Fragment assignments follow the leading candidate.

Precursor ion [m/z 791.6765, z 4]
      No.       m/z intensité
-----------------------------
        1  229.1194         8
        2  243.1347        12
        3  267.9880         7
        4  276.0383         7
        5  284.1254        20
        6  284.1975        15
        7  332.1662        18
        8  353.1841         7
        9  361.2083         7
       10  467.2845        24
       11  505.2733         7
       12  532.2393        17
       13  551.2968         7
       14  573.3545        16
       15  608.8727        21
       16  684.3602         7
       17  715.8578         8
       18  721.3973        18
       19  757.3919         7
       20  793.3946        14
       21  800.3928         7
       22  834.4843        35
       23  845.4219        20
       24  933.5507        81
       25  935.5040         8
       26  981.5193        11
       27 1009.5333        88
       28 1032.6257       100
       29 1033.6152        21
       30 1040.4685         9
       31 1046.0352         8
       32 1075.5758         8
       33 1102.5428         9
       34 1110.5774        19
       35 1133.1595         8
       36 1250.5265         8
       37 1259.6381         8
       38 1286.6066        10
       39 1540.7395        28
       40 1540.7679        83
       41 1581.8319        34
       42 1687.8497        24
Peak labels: {"y3": 361.2083, "y6": 684.3602, "y9": 1009.5333, "y9^2": 505.2733, "y10": 1110.5774, "y14": 1540.7679, "y15": 1687.8497, "b2": 284.1975, "b6": 721.3973, "b7": 834.4843, "b8": 933.5507, "b8^2": 467.2845, "b9": 1032.6257, "b10^2": 573.3545, "b11^2": 608.8727, "EV internal": 229.1194, "PAD internal": 284.1254, "IAM(ox) internal": 332.1662, "PADFT internal": 532.2393}
Best match: (cam)-ILSHNVIVVIAM(ox)LFPADFTPEVHVSVDK
How sure: very low, 20%
Alternative assignments: ILSH(cam)NVIVVIAM(ox)LFPADFTPEVHVSVDK (very low, 15%)
Neutral mass: 3162.677 Da

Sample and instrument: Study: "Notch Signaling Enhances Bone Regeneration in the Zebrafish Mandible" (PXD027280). The sample was taken from Danio rerio. Experimental condition: material: regenerating mandible tissue. The protease here was trypsin. Instrument for these spectra: Q Exactive HF. The software merged each recognised isotope cluster into one peak at charge 1.